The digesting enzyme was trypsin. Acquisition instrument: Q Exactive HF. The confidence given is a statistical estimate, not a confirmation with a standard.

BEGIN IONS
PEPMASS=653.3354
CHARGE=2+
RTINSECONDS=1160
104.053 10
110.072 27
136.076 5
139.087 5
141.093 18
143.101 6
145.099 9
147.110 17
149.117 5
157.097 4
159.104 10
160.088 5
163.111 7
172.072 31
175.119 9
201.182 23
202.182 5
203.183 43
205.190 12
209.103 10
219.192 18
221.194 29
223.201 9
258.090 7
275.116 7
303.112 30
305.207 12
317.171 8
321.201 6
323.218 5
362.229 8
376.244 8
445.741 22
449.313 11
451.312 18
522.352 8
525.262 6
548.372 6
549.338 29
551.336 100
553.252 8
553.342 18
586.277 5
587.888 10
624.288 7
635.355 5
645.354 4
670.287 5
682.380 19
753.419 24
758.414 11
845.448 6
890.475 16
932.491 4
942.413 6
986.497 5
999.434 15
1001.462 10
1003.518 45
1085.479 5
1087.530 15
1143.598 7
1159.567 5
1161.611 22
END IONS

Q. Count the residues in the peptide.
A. A total of 9 residues.

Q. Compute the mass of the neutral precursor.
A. 1304.656 Da, where the mass equals 2 times (m/z − 1.00728).

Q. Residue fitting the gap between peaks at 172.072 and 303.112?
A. That is a gap of 131.040, so it matches methionine (M) (residue mass 131.040).

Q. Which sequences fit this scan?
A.
  GNMIHAC[Carbamidomethyl]AK[iTRAQ8plex]: near certain, 99%

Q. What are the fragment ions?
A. immonium M at 104.05, immonium H at 110.07, b2 at 172.07, a3 at 275.12, b3 at 303.11, y5^2+ at 445.74, y1 at 451.31, y2 at 522.35, b5 at 553.25, b6 at 624.29, y3 at 682.38, y4 at 753.42, y5 at 890.48

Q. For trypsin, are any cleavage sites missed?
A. The peptide contains none.